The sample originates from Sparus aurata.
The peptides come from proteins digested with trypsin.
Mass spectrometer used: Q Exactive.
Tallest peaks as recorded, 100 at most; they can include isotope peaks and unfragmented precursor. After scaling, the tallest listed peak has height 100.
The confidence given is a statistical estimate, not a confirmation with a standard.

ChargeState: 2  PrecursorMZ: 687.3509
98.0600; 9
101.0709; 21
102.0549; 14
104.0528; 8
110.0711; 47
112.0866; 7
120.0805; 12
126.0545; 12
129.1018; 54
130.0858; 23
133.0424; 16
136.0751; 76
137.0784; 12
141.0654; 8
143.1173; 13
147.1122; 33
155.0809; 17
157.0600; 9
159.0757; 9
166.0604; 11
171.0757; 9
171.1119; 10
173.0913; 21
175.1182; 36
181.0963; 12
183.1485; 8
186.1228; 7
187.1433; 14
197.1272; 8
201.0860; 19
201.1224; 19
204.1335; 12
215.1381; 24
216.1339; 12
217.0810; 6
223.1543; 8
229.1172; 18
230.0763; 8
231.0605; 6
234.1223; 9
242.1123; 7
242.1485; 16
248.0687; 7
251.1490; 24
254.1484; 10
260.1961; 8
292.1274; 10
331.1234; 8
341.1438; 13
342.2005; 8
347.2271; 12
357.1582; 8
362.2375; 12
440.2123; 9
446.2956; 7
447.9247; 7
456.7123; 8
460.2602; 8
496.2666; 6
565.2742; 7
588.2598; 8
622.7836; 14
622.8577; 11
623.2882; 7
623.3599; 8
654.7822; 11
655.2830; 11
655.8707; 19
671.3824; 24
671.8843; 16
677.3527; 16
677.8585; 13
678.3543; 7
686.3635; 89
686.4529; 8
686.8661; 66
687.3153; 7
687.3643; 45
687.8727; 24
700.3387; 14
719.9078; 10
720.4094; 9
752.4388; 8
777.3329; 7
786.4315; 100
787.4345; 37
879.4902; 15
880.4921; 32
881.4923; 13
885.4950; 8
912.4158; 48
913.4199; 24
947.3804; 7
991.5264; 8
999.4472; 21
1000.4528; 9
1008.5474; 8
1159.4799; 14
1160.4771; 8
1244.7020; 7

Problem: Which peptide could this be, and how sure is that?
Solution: ASTDNVPQDVSIK
Confidence in the match: high

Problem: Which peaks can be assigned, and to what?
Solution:
101.07: imm Q
129.10: y1-H2O
130.09: y1-NH3
141.07: b2-H2O
147.11: y1
159.08: b2
242.11: b3-H2O
260.20: y2
347.23: y3
446.30: y4
588.26: b6
786.43: y7
787.43: y7 13C
885.50: y8

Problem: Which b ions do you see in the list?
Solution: b2 and b6.

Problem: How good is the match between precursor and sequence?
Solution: m/z calculated: 687.3490. Resulting error: +2.8 ppm.

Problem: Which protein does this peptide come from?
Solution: C3/C5 convertase (si:ch1073-280e3.1, A0A671TJ84), residues 538 to 550.